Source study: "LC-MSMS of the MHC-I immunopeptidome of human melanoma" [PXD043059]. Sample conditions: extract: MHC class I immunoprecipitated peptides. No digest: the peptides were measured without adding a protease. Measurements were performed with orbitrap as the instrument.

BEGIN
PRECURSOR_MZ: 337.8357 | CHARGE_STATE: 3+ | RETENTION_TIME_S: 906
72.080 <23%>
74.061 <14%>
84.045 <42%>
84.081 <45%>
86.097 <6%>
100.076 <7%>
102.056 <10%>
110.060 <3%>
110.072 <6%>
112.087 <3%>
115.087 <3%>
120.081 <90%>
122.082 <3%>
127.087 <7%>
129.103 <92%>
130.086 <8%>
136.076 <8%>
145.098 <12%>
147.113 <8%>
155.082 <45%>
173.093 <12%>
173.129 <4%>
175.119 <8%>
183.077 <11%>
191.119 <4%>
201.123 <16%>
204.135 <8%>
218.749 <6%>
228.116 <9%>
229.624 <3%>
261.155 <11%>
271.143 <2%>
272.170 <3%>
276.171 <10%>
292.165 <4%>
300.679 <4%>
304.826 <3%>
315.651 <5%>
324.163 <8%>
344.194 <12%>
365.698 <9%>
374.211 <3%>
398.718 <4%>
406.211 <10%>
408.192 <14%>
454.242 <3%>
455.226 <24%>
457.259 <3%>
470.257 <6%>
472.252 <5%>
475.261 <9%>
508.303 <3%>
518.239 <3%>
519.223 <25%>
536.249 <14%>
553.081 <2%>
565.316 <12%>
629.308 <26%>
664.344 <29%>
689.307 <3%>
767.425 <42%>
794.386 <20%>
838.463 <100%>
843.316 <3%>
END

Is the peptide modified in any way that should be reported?
Affirmative: oxidation on M7.

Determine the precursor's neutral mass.
(m/z − 1.00728) × 3 = 1010.485 Da.

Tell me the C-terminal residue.
The residue is lysine (K).

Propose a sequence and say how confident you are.
- EAFKQGM[+15.9949]GK (0.99)

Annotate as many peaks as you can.
y1 +K = 147.113, y1++ = 74.061, y2 +G = 204.135, y4 +GM[+15.9949] = 408.192, y5 +Q = 536.249, y6 +K = 664.344, y7++ +F = 406.211, y7+++ = 271.143, y1-H2O = 129.103, y1-NH3 = 130.086, y4-CH4SO = 344.194, y5-CH4SO = 472.252, y5-NH3 = 519.223, y6-NH3++ = 324.163, y7-NH3 = 794.386, y7-CH4SO++ = 374.211, b2-H2O = 183.077, b4-H2O++ = 229.624, a1 = 102.056, a2 = 173.093, imm E-H2O = 84.045, imm K-NH3 = 84.081, imm F = 120.081